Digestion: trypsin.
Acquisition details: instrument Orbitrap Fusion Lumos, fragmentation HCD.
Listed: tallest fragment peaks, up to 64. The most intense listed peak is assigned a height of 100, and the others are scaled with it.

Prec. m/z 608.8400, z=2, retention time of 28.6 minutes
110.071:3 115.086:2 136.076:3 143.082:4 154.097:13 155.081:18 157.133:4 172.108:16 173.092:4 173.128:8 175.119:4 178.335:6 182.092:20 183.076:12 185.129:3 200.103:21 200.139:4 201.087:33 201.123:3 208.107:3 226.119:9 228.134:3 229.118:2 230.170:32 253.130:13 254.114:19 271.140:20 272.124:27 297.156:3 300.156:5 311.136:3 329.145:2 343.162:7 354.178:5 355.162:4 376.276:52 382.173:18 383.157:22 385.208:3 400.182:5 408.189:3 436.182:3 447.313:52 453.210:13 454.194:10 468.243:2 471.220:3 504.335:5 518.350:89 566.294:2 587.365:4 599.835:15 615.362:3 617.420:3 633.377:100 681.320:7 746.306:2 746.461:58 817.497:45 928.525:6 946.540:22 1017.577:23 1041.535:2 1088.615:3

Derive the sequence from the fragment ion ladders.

Precursor record: m/z 608.8400 | charge 2+ | neutral mass 1215.665 Da.

Series: y; read from: C-terminus; start: water plus a proton (19.018):
y1 376.276: +357.258 = K(+229.16)
y2 447.313: +71.037 = A
y3 518.350: +71.037 = A
y4 633.377: +115.027 = D
y5 746.461: +113.084 = L/I
y6 817.497: +71.036 = A
y7 946.540: +129.043 = E
y8 1017.577: +71.037 = A
y9 1088.615: +71.038 = A
The last y ion falls 128.06 short of MH+, which corresponds to Q

b series | from N-terminus | start H+ (1.007):
b2 200.103: +199.096 = a gap consistent with A + Q
b3 271.140: +71.037 = A
b4 400.182: +129.042 = E
b5 471.220: +71.038 = A

Record: peptide QAAEALDAAK[TMT6plex], matched; mass 1215.666 Da, calculated. The masses do not tell L from I, so that choice is not read from the ladders.

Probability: 99%
Assignments: internal-AA-CO at 115.086, internal-AA at 143.082, internal-AL-CO at 157.133, a2 at 172.108, internal-AE-CO at 173.092, b2-H2O at 182.092, b2-NH3 at 183.076, internal-AL at 185.129, b2 at 200.103, internal-AE at 201.087, internal-LD-CO at 201.123, internal-LD at 229.118, cleaved tag at 230.170, b3-H2O at 253.130, b3-NH3 at 254.114, b3 at 271.140, internal-AAE at 272.124, internal-ALD at 300.156, internal-AAEA at 343.162, y1 at 376.276, b4-H2O at 382.173, b4-NH3 at 383.157, internal-AEAL at 385.208, b4 at 400.182, y2 at 447.313, b5-H2O at 453.210, b5-NH3 at 454.194, b5 at 471.220, y3 at 518.350, b6-H2O at 566.294, parent-H2O(2+) at 599.835, y4-H2O at 615.362, y4 at 633.377, b7-H2O at 681.320, y5 at 746.461, y6 at 817.497, y7-H2O at 928.525, y7 at 946.540, y8 at 1017.577, y9 at 1088.615